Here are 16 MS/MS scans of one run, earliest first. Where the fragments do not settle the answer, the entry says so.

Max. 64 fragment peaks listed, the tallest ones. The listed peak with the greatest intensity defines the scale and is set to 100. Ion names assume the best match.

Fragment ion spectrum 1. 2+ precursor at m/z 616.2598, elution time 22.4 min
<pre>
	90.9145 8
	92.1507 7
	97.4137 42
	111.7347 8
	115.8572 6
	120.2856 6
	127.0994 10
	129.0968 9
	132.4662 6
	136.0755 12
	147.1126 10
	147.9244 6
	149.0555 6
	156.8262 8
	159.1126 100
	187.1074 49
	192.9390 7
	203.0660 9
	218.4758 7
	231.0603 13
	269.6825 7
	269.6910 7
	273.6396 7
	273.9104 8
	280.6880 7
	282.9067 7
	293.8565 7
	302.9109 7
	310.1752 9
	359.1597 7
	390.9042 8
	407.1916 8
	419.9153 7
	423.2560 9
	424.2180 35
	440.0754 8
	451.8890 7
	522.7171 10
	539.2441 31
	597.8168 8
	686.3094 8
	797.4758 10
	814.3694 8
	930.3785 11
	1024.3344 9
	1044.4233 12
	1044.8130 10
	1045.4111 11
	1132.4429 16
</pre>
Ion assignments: [(136.0755, "Y immonium"), (147.1126, "y1"), (159.1126, "a2"), (187.1074, "b2"), (203.0660, "int(SD)"), (231.0603, "int(DD)"), (310.1752, "y2"), (407.1916, "y3-NH3"), (424.2180, "y3"), (539.2441, "y4"), (686.3094, "y5"), (930.3785, "y7"), (1045.4111, "y8"), (1132.4429, "y9")]
Putative peptide: VSDDEFN[Deamidated]NYK [firm, 98%]
PTMs: deamidation on N7; Molecular formula: C53H74N12O22; Theoretical neutral mass: 1230.5041 Da; Explained intensity: 51%

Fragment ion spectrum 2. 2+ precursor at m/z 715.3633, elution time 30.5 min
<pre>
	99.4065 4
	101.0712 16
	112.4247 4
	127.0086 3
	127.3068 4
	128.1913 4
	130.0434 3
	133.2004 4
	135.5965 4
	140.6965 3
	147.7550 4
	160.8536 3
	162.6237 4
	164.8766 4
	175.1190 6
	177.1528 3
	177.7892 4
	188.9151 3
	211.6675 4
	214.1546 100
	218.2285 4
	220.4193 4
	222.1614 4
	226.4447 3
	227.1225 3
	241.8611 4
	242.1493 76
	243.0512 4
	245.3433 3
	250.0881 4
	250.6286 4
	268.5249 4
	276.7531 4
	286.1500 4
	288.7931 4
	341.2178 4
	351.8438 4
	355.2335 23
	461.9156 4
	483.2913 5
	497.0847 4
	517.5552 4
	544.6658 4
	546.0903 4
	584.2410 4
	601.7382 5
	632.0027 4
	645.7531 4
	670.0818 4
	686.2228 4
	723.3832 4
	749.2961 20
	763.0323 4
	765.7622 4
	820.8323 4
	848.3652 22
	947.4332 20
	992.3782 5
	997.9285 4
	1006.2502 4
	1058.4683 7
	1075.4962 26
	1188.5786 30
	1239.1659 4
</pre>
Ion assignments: [(101.0712, "a1"), (175.1190, "y1"), (214.1546, "a2"), (242.1493, "b2"), (286.1500, "y2-H2O"), (341.2178, "int(IQV)"), (355.2335, "b3"), (483.2913, "b4"), (749.2961, "y6"), (848.3652, "y7"), (947.4332, "y8"), (1058.4683, "y9-NH3"), (1075.4962, "y9"), (1188.5786, "y10")]
Putative peptide: [Carbamidomethyl]-ALIQVVNC[Carbamidomethyl]NGER [fair, 70%]; alternatively something unlisted [speculative, 30%]

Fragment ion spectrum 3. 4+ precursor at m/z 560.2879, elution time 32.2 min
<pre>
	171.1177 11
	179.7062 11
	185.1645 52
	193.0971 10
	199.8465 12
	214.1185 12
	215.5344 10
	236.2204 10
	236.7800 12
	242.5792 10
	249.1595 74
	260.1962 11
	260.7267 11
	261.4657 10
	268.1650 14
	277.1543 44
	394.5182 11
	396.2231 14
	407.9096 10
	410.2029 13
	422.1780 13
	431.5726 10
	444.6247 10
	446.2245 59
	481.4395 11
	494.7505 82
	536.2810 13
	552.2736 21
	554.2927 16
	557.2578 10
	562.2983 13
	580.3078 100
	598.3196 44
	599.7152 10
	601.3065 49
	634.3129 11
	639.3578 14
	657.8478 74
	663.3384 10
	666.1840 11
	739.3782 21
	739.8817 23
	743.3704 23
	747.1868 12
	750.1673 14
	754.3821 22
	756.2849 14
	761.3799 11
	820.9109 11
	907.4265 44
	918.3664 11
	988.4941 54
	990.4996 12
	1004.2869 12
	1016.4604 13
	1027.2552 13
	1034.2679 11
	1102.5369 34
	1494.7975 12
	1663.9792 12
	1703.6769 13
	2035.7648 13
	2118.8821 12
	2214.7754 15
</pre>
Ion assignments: [(214.1185, "int(VN)"), (249.1595, "int(YL-CO)"), (260.1962, "y2"), (268.1650, "b2"), (277.1543, "int(YL)"), (396.2231, "b4"), (446.2245, "y7^2"), (494.7505, "y8^2"), (580.3078, "b6-H2O"), (598.3196, "b6"), (601.3065, "y10^2"), (639.3578, "y5"), (657.8478, "y11^2"), (739.3782, "y12^2"), (739.8817, "y12^2 M+1"), (743.3704, "b7-H2O"), (754.3821, "y6"), (761.3799, "b7"), (820.9109, "y13^2"), (988.4941, "y8"), (1102.5369, "y9")]
Putative peptide: [Carbamidomethyl]-IPAGTTYYLVNPHDHQNLK [fair, 70%]; alternatively something unlisted [speculative, 30%]

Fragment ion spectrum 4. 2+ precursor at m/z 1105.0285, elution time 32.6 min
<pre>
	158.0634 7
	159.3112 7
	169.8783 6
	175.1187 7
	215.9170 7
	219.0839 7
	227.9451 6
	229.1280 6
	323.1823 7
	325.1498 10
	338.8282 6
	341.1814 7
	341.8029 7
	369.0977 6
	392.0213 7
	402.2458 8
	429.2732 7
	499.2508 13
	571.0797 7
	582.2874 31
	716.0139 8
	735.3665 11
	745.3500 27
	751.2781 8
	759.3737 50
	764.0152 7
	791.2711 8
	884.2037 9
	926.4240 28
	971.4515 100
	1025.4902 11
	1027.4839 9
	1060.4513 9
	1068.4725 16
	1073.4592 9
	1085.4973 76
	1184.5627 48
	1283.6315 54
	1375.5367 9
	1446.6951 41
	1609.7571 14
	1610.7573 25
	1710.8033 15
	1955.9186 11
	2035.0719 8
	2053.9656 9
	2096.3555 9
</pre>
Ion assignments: [(175.1187, "y1"), (341.1814, "b3"), (402.2458, "y3"), (499.2508, "b5"), (582.2874, "b6-H2O"), (745.3500, "b7-H2O"), (759.3737, "y6"), (926.4240, "b8"), (971.4515, "y8"), (1025.4902, "b9"), (1068.4725, "y9-NH3"), (1085.4973, "y9"), (1184.5627, "y10"), (1283.6315, "y11"), (1446.6951, "y12"), (1609.7571, "y13"), (1610.7573, "y13 M+1"), (1710.8033, "y14"), (1955.9186, "y17")]
Putative peptide: [Carbamidomethyl]-VPSGTTYYVVNPDNNENLR [fair, 70%]; alternatively something unlisted [speculative, 30%]

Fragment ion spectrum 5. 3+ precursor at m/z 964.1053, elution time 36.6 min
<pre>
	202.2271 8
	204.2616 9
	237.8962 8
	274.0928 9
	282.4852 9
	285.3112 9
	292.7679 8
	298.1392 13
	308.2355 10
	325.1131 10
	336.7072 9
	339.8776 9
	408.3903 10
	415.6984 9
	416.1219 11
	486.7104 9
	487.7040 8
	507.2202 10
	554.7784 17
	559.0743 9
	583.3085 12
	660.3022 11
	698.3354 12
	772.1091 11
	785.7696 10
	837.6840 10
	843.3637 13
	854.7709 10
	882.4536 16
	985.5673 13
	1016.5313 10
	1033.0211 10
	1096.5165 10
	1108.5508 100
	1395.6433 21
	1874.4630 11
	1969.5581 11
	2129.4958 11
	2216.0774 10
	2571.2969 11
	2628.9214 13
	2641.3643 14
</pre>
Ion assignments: [(298.1392, "int(PEA)"), (416.1219, "b4-H2O"), (554.7784, "y10^2"), (583.3085, "y5"), (660.3022, "b6"), (698.3354, "y6"), (843.3637, "b8-H2O"), (882.4536, "y8"), (1108.5508, "y10")]
Putative peptide: EGSC[Carbamidomethyl]IINSTSVNAYN[Deamidated]GNPEALDYTATK [speculative, 35%]; alternatively EGSC[Carbamidomethyl]IINSTSVNAYNGN[Deamidated]PEALDYTATK [speculative, 10%]; alternatively EGSC[Carbamidomethyl]IINSTSVN[Deamidated]AYNGNPEALDYTATK [speculative, 10%]; alternatively something unlisted [tentative, 45%]

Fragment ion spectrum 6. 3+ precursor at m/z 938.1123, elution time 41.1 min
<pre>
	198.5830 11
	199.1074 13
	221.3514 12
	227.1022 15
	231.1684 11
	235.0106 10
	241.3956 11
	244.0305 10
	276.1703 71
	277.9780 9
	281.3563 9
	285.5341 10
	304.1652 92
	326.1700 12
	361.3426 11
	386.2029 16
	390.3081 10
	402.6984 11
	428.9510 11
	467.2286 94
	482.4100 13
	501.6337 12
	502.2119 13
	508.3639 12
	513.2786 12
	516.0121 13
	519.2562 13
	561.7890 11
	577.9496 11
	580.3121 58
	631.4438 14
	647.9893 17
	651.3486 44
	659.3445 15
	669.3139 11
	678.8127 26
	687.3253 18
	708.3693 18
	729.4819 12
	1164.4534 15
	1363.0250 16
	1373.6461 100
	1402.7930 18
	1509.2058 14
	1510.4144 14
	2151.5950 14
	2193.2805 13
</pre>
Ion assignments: [(199.1074, "int(PE-CO)"), (227.1022, "int(PE)"), (276.1703, "a2"), (304.1652, "b2"), (326.1700, "int(PDI)"), (386.2029, "y3-NH3"), (467.2286, "b3"), (513.2786, "y4-H2O"), (580.3121, "b4"), (651.3486, "b5"), (659.3445, "y5"), (678.8127, "y11-NH3^2"), (687.3253, "y11^2"), (708.3693, "b6"), (1373.6461, "y11")]
Putative peptide: [Carbamidomethyl]-VFYLAGNPDIEYPETMQQQQQQK [tentative, 40%]; alternatively something unlisted [tentative, 60%]

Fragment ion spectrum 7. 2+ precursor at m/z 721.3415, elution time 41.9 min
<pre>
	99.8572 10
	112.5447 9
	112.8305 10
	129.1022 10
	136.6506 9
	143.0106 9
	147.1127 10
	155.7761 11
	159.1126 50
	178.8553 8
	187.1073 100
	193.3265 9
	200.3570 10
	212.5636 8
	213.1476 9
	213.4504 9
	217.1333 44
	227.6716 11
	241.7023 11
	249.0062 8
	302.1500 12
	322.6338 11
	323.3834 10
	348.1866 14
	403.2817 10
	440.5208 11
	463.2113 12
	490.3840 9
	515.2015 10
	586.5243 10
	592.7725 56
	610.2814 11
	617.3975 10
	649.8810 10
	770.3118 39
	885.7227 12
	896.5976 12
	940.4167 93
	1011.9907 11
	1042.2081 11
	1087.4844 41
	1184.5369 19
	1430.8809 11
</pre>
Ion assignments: [(129.1022, "y1-H2O"), (147.1127, "y1"), (159.1126, "a2"), (187.1073, "b2"), (302.1500, "int(PFG)"), (348.1866, "y3"), (463.2113, "y4"), (592.7725, "y10^2"), (610.2814, "y5"), (770.3118, "y6"), (940.4167, "y8"), (1087.4844, "y9"), (1184.5369, "y10")]
Putative peptide: SVAPFGLC[Carbamidomethyl]FN[Deamidated]SNK [firm, 98%]
PTMs: carbamidomethylation on C8 and deamidation on N10; Molecular formula: C64H96N16O20S; Theoretical neutral mass: 1440.6708 Da; Explained intensity: 59%

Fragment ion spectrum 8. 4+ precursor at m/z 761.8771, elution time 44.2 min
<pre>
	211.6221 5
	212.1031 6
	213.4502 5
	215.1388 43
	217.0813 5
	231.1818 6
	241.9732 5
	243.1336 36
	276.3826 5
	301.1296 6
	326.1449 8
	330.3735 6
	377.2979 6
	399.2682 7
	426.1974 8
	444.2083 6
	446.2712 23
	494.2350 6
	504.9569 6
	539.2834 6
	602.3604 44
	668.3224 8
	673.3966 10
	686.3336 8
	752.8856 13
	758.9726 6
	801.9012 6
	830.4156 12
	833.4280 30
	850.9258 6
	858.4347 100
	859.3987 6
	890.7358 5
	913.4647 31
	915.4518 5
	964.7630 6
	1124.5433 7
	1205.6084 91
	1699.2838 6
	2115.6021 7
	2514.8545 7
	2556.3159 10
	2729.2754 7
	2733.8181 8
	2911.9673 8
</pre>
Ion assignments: [(212.1031, "int(NP)"), (215.1388, "a2"), (217.0813, "int(ES)"), (243.1336, "b2"), (301.1296, "int(WN)"), (326.1449, "int(NPN)"), (446.2712, "y4"), (602.3604, "y6"), (668.3224, "b7-H2O"), (673.3966, "y7"), (686.3336, "b7"), (752.8856, "y13^2"), (833.4280, "y8"), (858.4347, "y15^2"), (915.4518, "y16^2"), (1205.6084, "y11")]
Putative peptide: IESEGGLIETWNPNNK[Carbamidomethyl]PFQC[Carbamidomethyl]AGVALSR [tentative, 40%]; alternatively something unlisted [tentative, 60%]

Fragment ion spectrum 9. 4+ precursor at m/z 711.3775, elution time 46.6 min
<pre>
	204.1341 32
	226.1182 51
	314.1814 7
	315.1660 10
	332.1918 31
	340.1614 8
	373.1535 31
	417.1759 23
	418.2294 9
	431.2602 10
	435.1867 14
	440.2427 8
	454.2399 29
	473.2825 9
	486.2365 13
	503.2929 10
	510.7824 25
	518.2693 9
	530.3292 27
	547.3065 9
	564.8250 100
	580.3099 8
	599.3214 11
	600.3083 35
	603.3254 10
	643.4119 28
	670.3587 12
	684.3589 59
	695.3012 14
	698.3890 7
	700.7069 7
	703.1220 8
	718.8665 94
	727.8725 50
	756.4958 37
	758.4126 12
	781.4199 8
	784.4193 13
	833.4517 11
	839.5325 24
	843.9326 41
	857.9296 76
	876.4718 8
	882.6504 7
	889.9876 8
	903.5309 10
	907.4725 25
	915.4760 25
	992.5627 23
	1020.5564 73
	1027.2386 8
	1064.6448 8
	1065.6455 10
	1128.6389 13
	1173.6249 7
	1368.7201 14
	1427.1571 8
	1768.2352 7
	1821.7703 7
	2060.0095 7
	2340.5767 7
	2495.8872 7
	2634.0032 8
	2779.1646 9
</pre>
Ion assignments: [(204.1341, "y2"), (226.1182, "int(PQ)"), (314.1814, "y3-H2O"), (315.1660, "y3-NH3"), (332.1918, "y3"), (373.1535, "int(PQM[Oxidation])"), (431.2602, "y4"), (435.1867, "int(PSYS)"), (454.2399, "b8^2"), (486.2365, "int(PYPQ)"), (510.7824, "b9^2"), (530.3292, "y5"), (564.8250, "y10^2"), (599.3214, "int(PQM[Oxidation]II)"), (600.3083, "b5"), (643.4119, "y6"), (684.3589, "b12^2"), (695.3012, "int(PSYSPY)"), (698.3890, "int(PQM[Oxidation]IIV)"), (718.8665, "b13-H2O^2"), (727.8725, "b13^2"), (756.4958, "y7"), (839.5325, "y8-CH4SO"), (857.9296, "b15^2"), (903.5309, "y8"), (907.4725, "b8"), (992.5627, "a9"), (1020.5564, "b9"), (1064.6448, "y10-CH4SO"), (1065.6455, "y10-CH4SO M+1"), (1128.6389, "y10")]
Putative peptide: TLNRN[Deamidated]GLHLPSYSPYPQM[Oxidation]IIVVQGK [fair, 80%]; alternatively TLN[Deamidated]RNGLHLPSYSPYPQM[Oxidation]IIVVQGK [speculative, 10%]
Localization is not certain.
Protein: Cupin type-1 domain-containing protein (GLYMA_13G123500, A0A0R0GMV1)

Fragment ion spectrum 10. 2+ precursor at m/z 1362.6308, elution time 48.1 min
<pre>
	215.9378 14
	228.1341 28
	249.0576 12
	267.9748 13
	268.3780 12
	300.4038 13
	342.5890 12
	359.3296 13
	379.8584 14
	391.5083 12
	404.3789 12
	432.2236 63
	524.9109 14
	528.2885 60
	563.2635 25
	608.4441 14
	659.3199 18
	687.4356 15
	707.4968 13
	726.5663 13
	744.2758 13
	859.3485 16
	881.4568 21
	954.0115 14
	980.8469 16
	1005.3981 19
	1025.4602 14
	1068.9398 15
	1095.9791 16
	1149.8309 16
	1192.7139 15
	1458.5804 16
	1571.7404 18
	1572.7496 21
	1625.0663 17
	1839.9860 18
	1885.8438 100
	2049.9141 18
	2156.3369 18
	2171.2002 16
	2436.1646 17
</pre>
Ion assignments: [(228.1341, "b2"), (432.2236, "b4"), (528.2885, "y4"), (563.2635, "b5"), (881.4568, "y7"), (1571.7404, "y13"), (1572.7496, "y13 M+1"), (1885.8438, "y16")]
Putative peptide: [Carbamidomethyl]-GIFGMIYPGC[Carbamidomethyl]PSTFEEPQQPQQR [tentative, 40%]; alternatively something unlisted [tentative, 60%]

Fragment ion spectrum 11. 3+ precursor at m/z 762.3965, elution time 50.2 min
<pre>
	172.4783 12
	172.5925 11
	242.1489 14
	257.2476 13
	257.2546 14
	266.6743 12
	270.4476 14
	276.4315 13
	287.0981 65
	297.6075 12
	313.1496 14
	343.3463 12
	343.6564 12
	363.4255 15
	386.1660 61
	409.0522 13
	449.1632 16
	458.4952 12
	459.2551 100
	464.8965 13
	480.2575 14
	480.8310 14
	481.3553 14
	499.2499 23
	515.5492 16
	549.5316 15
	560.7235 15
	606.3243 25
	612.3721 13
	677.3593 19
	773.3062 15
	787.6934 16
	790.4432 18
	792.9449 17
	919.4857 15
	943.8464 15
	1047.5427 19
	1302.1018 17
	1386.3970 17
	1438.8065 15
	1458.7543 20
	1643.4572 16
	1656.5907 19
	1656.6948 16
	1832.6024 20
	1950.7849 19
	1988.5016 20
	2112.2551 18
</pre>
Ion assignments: [(287.0981, "b2"), (313.1496, "int(PSQ)"), (386.1660, "b3"), (459.2551, "y5"), (499.2499, "b4"), (606.3243, "y6"), (677.3593, "y7"), (790.4432, "y8"), (919.4857, "y9"), (1047.5427, "y10"), (1458.7543, "y14")]
Putative peptide: [Carbamidomethyl]-DNVISQIPSQVQELAFPGSAK [fair, 75%]; alternatively something unlisted [speculative, 25%]

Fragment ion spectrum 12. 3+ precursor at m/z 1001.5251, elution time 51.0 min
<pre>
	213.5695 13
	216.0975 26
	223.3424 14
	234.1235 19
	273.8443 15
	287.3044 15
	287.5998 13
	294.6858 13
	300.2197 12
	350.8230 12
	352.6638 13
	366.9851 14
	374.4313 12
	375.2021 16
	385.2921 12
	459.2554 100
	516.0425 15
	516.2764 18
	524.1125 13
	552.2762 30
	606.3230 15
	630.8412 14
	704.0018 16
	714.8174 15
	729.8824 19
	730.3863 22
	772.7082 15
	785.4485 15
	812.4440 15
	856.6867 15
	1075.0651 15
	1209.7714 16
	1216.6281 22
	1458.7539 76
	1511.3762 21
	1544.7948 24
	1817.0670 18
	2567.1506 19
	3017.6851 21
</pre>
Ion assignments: [(216.0975, "int(SQ)"), (234.1235, "a2"), (375.2021, "b3"), (459.2554, "y5"), (552.2762, "b10^2"), (606.3230, "y6"), (729.8824, "y14^2"), (730.3863, "y14^2 M+1"), (1216.6281, "b11"), (1458.7539, "y14"), (1544.7948, "b14")]
Putative peptide: NFLAGSK[Carbamidomethyl]DNVISQIPSQVQELAFPGSAK [speculative, 30%]; alternatively something unlisted [fair, 70%]

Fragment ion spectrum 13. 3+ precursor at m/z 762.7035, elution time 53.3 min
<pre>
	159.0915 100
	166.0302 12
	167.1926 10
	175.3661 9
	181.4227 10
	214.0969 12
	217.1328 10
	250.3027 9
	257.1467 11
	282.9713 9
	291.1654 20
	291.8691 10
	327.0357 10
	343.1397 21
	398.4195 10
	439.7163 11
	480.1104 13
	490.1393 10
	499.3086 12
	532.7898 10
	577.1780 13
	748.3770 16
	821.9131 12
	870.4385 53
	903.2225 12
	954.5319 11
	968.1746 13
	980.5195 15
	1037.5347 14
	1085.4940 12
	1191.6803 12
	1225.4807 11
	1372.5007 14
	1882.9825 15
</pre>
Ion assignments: [(159.0915, "W immonium"), (291.1654, "y2"), (343.1397, "b3-H2O"), (748.3770, "y13^2"), (821.9131, "y14^2"), (870.4385, "y15^2"), (1037.5347, "y8")]
Putative peptide: SSWWPFGGESKPQFNIFSK[Carbamidomethyl] [speculative, 15%]; alternatively SSWWPFGGESK[Carbamidomethyl]PQFNIFSK [speculative, 15%]; alternatively SSWWPFGGE[Carbamidomethyl]SKPQFNIFSK [speculative, 5%]; alternatively something unlisted [fair, 65%]
Localization is not certain.

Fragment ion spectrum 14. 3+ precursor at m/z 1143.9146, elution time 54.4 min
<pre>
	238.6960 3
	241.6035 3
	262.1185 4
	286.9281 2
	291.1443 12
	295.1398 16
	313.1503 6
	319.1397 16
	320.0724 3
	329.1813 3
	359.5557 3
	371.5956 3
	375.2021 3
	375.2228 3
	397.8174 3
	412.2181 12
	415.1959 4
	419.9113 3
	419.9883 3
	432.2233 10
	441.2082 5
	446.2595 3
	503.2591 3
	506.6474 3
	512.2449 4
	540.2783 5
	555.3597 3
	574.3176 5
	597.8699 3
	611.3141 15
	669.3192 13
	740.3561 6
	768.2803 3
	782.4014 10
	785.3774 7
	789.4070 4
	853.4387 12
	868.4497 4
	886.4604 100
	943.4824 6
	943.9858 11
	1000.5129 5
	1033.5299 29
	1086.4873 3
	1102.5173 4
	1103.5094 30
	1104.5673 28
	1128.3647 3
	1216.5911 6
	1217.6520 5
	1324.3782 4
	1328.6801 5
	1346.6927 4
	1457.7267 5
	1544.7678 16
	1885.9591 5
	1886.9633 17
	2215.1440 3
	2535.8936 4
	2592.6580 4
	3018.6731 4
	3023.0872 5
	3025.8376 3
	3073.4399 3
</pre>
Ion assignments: [(291.1443, "a2"), (295.1398, "int(PSQ-H2O)"), (313.1503, "int(PSQ)"), (319.1397, "b2"), (329.1813, "int(ISQ)"), (375.2228, "y3"), (412.2181, "int(PSQV)"), (415.1959, "b3-NH3"), (432.2233, "b3"), (441.2082, "int(PGSAQ)"), (446.2595, "y4"), (503.2591, "b4"), (512.2449, "int(PGSAQA)"), (540.2783, "int(PSQVQ)"), (574.3176, "y5"), (669.3192, "int(PSQVQE)"), (789.4070, "y8"), (868.4497, "y9-H2O"), (886.4604, "y9"), (943.4824, "y18^2"), (943.9858, "y18^2 M+1"), (1033.5299, "y10"), (1086.4873, "b10-NH3"), (1103.5094, "b10"), (1104.5673, "y11"), (1216.5911, "b11"), (1217.6520, "y12"), (1328.6801, "y13-H2O"), (1346.6927, "y13"), (1457.7267, "y14-NH3"), (1544.7678, "b14"), (1885.9591, "y18")]
Putative peptide: [Carbamidomethyl]-NFLAGSQDNVISQIPSQVQELAFPGSAQAVEK [speculative, 35%]; alternatively something unlisted [fair, 65%]

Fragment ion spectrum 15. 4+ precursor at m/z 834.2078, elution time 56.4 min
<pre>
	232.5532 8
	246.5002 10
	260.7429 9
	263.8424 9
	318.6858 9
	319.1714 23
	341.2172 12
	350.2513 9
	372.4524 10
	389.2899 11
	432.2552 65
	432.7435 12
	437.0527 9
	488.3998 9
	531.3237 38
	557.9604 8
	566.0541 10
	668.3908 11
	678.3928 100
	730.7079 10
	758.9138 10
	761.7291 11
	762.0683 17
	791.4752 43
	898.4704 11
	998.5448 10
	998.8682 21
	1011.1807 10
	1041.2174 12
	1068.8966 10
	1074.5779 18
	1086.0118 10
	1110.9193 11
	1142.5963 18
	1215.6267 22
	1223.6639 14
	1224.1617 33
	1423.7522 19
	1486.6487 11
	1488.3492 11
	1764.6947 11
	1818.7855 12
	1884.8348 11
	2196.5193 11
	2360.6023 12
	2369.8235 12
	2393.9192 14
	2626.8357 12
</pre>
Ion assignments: [(319.1714, "y3"), (341.2172, "b3"), (432.2552, "y4"), (531.3237, "y5"), (678.3928, "y6"), (761.7291, "b20^3"), (762.0683, "b20^3 M+1"), (791.4752, "y7"), (1041.2174, "y27^3"), (1215.6267, "b21^2"), (1223.6639, "y22^2"), (1224.1617, "y22^2 M+1"), (1423.7522, "y13")]
Putative peptide: IVQFQSK[Carbamidomethyl]PNTILLPHHADADFLLFVLSGR [speculative, 30%]; alternatively something unlisted [fair, 70%]

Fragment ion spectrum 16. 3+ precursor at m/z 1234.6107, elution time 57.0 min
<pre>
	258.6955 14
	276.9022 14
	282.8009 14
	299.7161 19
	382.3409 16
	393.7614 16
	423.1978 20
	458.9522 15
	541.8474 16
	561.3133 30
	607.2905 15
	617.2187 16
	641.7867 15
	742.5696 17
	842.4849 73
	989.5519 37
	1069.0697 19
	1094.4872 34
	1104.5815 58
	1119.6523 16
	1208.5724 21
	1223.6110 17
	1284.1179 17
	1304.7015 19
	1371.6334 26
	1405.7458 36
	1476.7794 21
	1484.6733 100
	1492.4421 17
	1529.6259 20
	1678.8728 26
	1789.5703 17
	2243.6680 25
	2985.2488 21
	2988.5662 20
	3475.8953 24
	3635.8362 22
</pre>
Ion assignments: [(561.3133, "y4"), (607.2905, "b5"), (842.4849, "y7"), (989.5519, "y8"), (1094.4872, "b10"), (1104.5815, "y9"), (1304.7015, "y11"), (1405.7458, "y12"), (1476.7794, "y13"), (1484.6733, "b13"), (1678.8728, "y15")]
Putative peptide: H[Carbamidomethyl]NIGQTSSPDIYNPQAGSVTTATSLDFPALSWLR [speculative, 20%]; alternatively [Carbamidomethyl]-HNIGQTSSPDIYNPQAGSVTTATSLDFPALSWLR [speculative, 15%]; alternatively something unlisted [fair, 65%]
Localization is not certain.

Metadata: The analysed material came from Glycine max. Protein cleavage by trypsin. Data were collected with HCD fragmentation on Q Exactive.